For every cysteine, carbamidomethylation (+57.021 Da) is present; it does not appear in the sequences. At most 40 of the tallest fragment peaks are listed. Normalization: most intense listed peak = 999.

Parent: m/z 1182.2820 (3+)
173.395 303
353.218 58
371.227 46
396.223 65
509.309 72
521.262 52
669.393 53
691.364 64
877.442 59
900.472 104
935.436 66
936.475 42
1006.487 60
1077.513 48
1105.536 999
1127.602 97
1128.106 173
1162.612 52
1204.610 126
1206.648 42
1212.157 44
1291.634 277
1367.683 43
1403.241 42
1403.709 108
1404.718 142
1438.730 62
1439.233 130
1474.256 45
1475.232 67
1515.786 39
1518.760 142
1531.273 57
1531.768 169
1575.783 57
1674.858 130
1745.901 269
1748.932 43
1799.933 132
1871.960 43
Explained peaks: {"521.262": "y5", "691.364": "y7", "877.442": "y8", "1105.536": "y10", "1204.610": "y11", "1291.634": "y12", "1404.718": "y13", "1518.760": "y14", "1799.933": "y17", "900.472": "y17(2+)", "1367.683": "y27(2+)", "1438.730": "y29(2+)", "1474.256": "y30(2+)", "1531.273": "y31(2+)", "371.227": "b4", "669.393": "b7", "1206.648": "b14", "1575.783": "b17", "1674.858": "b18", "1745.901": "b19", "1127.602": "b24(2+)", "353.218": "b4-18", "1162.612": "b25-17(2+)", "1212.157": "b26-17(2+)", "396.223": "int(PALN)", "509.309": "int(PALNL)", "1128.106": "b24(2+)+i", "1439.233": "y29(2+)+i", "1531.768": "y31(2+)+i"}
Best candidate: AVSLLNAAAGN(-17.03)GIAHTMVAPALNLSVPMWGLSGTEK
Conf.: 35%
Not ruled out: anything else - 65%
Neutral mass: 3543.824 Da

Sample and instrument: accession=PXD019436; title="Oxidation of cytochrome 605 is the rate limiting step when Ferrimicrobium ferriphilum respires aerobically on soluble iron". The biological source of the sample is Ferrimicrobium acidiphilum DSM 19497. The study asks which respiratory proteins let the acidophilic actinobacterium Ferrimicrobium acidiphilum oxidise extracellular ferrous iron, combining in situ absorbance kinetics on intact cells with genomic and proteomic analysis. For the proteome, a single cell pellet was digested and fractionated offline into 12 fractions, each analysed by LC-MS/MS. The sample: run type: fraction series; strain: DSM 19497; material: cells; fraction: basic reverse phase fraction 07. Digestion enzyme: trypsin. Peptides were fragmented with HCD and the spectra were recorded on Orbitrap Fusion.